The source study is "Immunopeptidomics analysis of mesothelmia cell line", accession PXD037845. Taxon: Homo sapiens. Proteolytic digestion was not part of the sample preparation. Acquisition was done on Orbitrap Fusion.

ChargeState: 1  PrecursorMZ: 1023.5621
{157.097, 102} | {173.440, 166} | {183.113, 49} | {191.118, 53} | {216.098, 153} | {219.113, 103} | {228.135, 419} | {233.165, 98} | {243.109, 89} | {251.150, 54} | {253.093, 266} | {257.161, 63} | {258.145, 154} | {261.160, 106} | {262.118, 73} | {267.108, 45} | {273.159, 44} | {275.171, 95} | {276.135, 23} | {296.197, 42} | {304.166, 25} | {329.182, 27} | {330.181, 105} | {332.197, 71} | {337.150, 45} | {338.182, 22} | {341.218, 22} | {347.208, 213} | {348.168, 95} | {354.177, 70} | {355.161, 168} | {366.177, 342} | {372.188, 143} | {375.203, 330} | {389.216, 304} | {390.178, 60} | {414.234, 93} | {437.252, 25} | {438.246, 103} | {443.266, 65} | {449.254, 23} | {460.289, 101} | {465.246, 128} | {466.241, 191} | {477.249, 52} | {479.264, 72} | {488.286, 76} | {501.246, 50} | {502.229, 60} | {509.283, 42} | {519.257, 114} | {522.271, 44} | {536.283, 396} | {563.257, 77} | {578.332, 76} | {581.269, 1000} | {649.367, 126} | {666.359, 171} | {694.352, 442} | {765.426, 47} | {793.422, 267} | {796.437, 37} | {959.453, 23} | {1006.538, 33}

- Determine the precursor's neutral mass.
  1022.555 Da, found by subtracting 1.00728 from the m/z and multiplying the difference by 1.

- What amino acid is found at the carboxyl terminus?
  That is lysine (K).

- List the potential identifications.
  * GVAFIFNQK (99%)

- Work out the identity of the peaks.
  m/z 157.10: b2
m/z 228.14: b3
m/z 257.16: y2-H2O
m/z 275.17: y2
m/z 332.20: AFI internal
m/z 347.21: a4
m/z 375.20: b4
m/z 389.22: y3
m/z 390.18: FNQ internal
m/z 460.29: a5
m/z 479.26: AFIF internal
m/z 488.29: b5
m/z 519.26: y4-NH3
m/z 522.27: FIFN internal
m/z 536.28: y4
m/z 649.37: y5
m/z 796.44: y6
m/z 1006.54: prec-NH3

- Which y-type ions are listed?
  y2, y3, y4, y5 and y6.

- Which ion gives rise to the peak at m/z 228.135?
  The peak at m/z 228.135 is assigned to b3, which represents the first 3 residues (GVA), charge 1+.